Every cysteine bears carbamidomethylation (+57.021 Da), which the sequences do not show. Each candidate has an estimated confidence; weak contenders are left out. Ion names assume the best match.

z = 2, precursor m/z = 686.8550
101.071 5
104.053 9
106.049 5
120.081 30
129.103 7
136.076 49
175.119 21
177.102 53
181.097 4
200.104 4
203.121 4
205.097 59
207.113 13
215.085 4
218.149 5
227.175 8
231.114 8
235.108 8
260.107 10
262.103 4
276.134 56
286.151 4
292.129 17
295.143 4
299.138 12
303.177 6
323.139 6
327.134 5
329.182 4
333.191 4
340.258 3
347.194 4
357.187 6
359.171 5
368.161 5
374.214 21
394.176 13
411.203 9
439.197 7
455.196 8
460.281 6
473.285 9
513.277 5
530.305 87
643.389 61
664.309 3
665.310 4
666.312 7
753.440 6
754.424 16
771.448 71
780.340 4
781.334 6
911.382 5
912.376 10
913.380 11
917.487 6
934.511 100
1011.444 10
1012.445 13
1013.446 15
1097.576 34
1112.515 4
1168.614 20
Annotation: 175.12 = y1; 303.18 = y2; 374.21 = y3; 473.29 = y4; 530.31 = y5; 643.39 = y6; 771.45 = y7; 934.51 = y8; 1097.58 = y9; 1168.61 = y10; 205.10 = b2; 276.13 = b3; 439.20 = b4; 286.15 = y2-NH3; 357.19 = y3-NH3; 513.28 = y5-NH3; 754.42 = y7-NH3; 917.49 = y8-NH3; 177.10 = a2; 411.20 = a4; 200.10 = internal AQ; 207.11 = internal AY-CO; 235.11 = internal AY; 292.13 = internal YQ; 299.14 = internal YY-CO; 327.13 = internal YY; 455.20 = internal YYQ; 101.07 = imm Q; 120.08 = imm F; 136.08 = imm Y
ID: GFAYYQIGVAQR (prob. 0.99)
Mods: none
Calculated mass: 1371.6935 Da
Error: +1.4 ppm
Share of listed intensity explained: 78%
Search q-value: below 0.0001
Measured neutral mass: 1371.695 Da

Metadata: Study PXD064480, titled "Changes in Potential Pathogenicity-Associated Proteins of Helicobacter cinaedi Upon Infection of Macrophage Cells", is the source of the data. The sample material stems from Helicobacter cinaedi CCUG 18818 = ATCC BAA-847. Proteome of Helicobacter cinaedi strain BAA-847 was profiled under standard culture conditions and after 24 h infection of M1-type macrophages derived from donor blood, to find proteins linked to pathogenicity and foam cell formation. Sample details: strain: ATCC BAA-847. The enzyme used for digestion was trypsin. Spectra were acquired on Q Exactive HF.